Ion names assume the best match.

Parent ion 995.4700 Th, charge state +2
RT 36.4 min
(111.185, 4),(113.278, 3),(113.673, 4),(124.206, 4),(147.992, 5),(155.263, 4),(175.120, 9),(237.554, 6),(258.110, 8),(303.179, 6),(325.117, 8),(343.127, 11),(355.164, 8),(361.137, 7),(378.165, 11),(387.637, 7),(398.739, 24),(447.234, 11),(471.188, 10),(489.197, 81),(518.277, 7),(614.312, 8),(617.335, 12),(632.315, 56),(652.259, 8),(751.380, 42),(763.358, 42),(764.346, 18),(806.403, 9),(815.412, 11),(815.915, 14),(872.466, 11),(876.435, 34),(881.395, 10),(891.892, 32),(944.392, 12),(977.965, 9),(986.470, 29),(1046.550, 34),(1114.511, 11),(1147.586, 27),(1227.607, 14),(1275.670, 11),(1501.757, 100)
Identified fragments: 175.120 = y_1, 258.110 = int(EQ), 303.179 = y_3, 343.127 = b_4-H2O, 355.164 = int(EQP), 361.137 = b_4, 447.234 = y_5, 471.188 = b_5-H2O, 489.197 = b_5, 518.277 = y_6, 614.312 = y_8-H2O, 632.315 = y_8, 751.380 = y_16++, 763.358 = y_9, 806.403 = y_17-H2O++, 815.412 = y_17++, 815.915 = y_17++ iso1, 876.435 = y_10, 944.392 = b_9, 986.470 = precursor-H2O++, 1046.550 = y_12, 1114.511 = b_11, 1147.586 = y_13, 1227.607 = b_12, 1275.670 = y_14, 1501.757 = y_16
Sequence: SGSEQPEQTGLLMGGASGGAR [99%]
Elemental formula: C79H132N26O32S | Calculated monoisotopic mass: 1988.9222 Da | Error: +1.6 ppm | Bonds covered: 12 of 20 | From protein: Basal cell adhesion molecule (BCAM, P50895) | Taxon: Homo sapiens | Neutral mass: 1988.925 Da | Order not fixed by the main ion series: S1-E4, P6-E7, G10-L11, S17-G18, G19-A20

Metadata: The material is from Homo sapiens. Fragmentation by HCD.